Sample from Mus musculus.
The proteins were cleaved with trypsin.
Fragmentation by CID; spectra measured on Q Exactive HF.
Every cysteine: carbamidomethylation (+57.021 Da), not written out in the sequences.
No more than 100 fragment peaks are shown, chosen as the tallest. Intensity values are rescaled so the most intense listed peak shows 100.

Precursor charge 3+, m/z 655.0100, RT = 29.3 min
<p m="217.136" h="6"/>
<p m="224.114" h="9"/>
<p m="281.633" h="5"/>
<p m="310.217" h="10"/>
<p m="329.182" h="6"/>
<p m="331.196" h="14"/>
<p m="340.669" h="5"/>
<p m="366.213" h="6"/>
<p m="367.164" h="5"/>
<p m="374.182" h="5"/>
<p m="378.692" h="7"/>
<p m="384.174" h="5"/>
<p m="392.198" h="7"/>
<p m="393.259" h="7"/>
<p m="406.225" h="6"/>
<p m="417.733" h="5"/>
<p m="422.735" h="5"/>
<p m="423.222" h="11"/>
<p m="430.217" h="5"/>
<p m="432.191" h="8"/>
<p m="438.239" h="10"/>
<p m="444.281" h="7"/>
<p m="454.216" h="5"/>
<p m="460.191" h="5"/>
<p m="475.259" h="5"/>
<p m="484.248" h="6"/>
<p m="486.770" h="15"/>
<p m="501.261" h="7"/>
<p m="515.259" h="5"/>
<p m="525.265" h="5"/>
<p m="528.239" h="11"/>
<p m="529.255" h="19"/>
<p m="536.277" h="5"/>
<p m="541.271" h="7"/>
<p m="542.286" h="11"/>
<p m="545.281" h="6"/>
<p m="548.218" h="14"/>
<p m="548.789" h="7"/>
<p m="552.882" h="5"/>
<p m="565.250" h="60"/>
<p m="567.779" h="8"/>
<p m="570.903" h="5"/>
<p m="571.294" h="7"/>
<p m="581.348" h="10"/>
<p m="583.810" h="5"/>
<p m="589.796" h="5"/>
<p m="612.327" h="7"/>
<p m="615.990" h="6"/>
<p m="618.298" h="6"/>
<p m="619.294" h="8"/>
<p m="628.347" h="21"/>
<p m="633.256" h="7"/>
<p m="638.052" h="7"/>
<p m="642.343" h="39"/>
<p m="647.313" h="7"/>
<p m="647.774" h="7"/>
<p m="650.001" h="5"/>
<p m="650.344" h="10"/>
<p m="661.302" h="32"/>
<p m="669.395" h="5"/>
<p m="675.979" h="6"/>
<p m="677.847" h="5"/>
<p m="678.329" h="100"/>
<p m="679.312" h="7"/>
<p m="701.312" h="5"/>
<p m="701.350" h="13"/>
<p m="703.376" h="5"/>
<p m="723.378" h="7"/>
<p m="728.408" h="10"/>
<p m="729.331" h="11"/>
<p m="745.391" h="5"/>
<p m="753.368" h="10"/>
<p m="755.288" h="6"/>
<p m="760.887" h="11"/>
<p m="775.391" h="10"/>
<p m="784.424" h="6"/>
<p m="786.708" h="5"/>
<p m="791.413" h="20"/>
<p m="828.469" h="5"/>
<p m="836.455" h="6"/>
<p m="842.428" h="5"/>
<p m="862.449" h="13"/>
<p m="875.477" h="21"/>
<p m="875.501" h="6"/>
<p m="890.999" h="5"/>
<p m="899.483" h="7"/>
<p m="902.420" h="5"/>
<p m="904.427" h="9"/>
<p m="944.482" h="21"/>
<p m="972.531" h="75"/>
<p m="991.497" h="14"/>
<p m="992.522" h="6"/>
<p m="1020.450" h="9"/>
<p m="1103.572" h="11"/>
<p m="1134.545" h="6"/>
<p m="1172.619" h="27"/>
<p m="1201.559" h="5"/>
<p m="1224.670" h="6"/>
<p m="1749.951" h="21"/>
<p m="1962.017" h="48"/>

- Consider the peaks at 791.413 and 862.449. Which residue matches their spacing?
  The peaks are 71.036 apart, matching alanine (A) with residue mass 71.037.

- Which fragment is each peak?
  331.196 [y3] | 444.281 [y4] | 581.348 [y5] | 728.408 [y6] | 875.477 [y7] | 438.239 [y7^2] | 972.531 [y8] | 486.770 [y8^2] | 1172.619 [y10] | 565.250 [b5] | 678.329 [b6] | 791.413 [b7] | 862.449 [b8] | 991.497 [b9] | 542.286 [y9-18^2] | 548.218 [b5-17] | 661.302 [b6-17] | 423.222 [b8-17^2] | 224.114 [a2] | 392.198 [internal PFF] | 529.255 [internal PFFH] | 642.343 [internal PFFHL]

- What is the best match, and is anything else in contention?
  NHQGQLIAEPFFHLPSK
How sure: 0.99

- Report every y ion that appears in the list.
  y3, y4, y5, y6, y7, y8 and y10.

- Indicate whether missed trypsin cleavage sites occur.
  Zero.